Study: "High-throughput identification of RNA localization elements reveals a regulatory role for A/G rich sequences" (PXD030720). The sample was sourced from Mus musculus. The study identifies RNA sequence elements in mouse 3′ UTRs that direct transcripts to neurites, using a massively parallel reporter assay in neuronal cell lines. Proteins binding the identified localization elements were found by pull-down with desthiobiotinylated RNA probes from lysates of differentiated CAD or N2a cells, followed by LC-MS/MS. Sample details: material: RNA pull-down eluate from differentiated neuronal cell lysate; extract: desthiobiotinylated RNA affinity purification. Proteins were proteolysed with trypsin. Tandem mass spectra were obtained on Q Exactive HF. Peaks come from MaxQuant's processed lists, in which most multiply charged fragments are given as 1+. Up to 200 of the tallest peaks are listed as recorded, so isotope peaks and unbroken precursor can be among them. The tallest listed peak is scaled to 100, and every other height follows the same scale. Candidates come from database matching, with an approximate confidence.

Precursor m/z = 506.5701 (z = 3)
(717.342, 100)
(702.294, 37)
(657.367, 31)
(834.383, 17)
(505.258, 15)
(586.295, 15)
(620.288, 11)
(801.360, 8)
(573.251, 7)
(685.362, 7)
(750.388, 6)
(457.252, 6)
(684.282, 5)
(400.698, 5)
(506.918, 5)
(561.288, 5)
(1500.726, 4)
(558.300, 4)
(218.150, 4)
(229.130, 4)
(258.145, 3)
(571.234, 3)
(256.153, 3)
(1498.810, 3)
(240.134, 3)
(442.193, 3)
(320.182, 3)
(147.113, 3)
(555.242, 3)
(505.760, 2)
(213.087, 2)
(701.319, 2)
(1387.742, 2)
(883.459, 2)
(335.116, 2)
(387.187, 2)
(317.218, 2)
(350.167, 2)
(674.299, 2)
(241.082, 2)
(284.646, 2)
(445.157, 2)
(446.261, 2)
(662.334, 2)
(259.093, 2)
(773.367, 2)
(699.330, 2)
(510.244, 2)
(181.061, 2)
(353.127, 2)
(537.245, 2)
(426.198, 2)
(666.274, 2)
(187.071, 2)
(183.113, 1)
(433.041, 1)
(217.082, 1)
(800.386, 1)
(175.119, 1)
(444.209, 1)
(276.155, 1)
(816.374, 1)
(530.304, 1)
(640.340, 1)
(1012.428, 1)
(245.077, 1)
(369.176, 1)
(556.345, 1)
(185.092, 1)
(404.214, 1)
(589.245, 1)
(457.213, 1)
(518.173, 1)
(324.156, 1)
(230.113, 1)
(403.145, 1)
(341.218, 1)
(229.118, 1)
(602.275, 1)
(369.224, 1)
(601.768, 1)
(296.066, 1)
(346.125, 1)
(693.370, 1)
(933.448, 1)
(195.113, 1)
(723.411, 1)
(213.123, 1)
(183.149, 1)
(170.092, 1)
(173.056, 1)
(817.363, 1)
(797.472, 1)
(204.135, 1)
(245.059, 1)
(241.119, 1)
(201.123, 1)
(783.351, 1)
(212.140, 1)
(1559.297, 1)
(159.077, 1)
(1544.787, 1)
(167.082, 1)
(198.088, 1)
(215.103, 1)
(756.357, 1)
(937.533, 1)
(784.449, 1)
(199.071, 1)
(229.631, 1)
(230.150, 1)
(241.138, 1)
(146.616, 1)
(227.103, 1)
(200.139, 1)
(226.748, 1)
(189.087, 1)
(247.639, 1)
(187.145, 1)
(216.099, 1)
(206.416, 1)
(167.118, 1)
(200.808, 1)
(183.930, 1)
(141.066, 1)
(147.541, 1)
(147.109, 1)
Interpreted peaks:
147.113	y1
159.077	EG-CO internal
185.092	PD-CO internal
187.071	EG internal
189.087	DT-CO internal
199.071	DT-H2O internal
201.123	EV-CO internal
213.087	PD internal
217.082	DT internal
229.118	EV internal
230.113	TQ internal
230.150	a2
240.134	b2-H2O
241.082	EE-H2O internal
241.119	b2-NH3
241.138	b2-H2O isotope
258.145	b2
259.093	EE internal
276.155	y2
350.167	y6-H2O++
387.187	y3-NH3
404.214	y3
426.198	b4-H2O
442.193	PDTQ internal
444.209	b4
445.157	EGEE internal
555.242	b5-H2O
571.234	PDTQE internal
573.251	b5
602.275	y10++
620.288	y5
674.299	a6
684.282	b6-H2O
699.330	y6-H2O
702.294	b6
717.342	y6
773.367	a7
783.351	b7-H2O
801.360	b7
What it could be:
  KEGEEEVPDTQEK, 99%
Monoisotopic mass: 1516.6893 Da; Precursor mass error: -0.5 ppm; Source protein: Mitotic deacetylase associated SANT domain protein (Mideas, E9Q2I4); Species: Mus musculus; Neutral mass: 1516.688 Da; Order not shown by the fragments: K1-E2, D9-T10